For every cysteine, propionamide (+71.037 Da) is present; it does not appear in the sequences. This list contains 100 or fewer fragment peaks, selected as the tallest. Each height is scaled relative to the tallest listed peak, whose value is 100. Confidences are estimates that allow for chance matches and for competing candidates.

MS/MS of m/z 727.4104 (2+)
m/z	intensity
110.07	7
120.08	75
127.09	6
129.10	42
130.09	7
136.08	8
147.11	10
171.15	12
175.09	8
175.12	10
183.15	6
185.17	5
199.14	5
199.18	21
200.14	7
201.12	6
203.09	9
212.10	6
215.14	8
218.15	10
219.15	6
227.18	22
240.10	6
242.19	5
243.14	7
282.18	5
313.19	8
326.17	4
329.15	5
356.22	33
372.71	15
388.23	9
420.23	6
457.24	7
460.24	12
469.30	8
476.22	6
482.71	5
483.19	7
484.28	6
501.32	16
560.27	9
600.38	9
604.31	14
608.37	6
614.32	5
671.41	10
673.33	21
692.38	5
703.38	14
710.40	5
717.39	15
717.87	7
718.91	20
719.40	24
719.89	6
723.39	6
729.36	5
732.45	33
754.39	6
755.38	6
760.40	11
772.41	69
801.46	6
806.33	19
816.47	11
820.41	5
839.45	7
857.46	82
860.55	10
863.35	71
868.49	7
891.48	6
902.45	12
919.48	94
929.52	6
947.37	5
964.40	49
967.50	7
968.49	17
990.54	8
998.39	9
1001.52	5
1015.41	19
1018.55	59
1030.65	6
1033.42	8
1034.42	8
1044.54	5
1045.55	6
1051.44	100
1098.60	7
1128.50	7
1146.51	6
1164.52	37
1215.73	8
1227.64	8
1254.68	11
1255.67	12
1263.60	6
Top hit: LLEIQPPKDWSK [very high, 99%]
Explained intensity: 19%
Bonds covered: 7 of 11
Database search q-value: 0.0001
From protein: Methylene-tetrahydrofolate reductase C terminal (SAMN02745219_00965, A0A1M6DLW0)
Measured neutral mass: 1452.806 Da
Annotation:
857.46 y7
129.10 y1-H2O
356.22 b3
227.18 b2
199.18 a2
968.49 y8-NH3
760.40 y6
147.11 y1
1227.64 y10
469.30 b4
1098.60 y9
130.09 y1-NH3
967.50 y8-H2O
839.45 y7-H2O
420.23 y3
614.32 y10^2
Probable second peptide in the scan: VVNMHTIKPLDEEAVIAAAR/3 at m/z 726.40, with y1 175.12, b2 199.14, b3 313.19, y4 388.23, y5 501.32, y6 600.38, y10 1044.54, y12 1254.68

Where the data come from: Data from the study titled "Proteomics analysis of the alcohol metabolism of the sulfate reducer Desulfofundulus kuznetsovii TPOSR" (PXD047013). The sample material stems from Desulfofundulus sp. TPOSR. Cleavage enzyme: trypsin. Acquisition details: instrument Orbitrap Exploris 480, fragmentation HCD.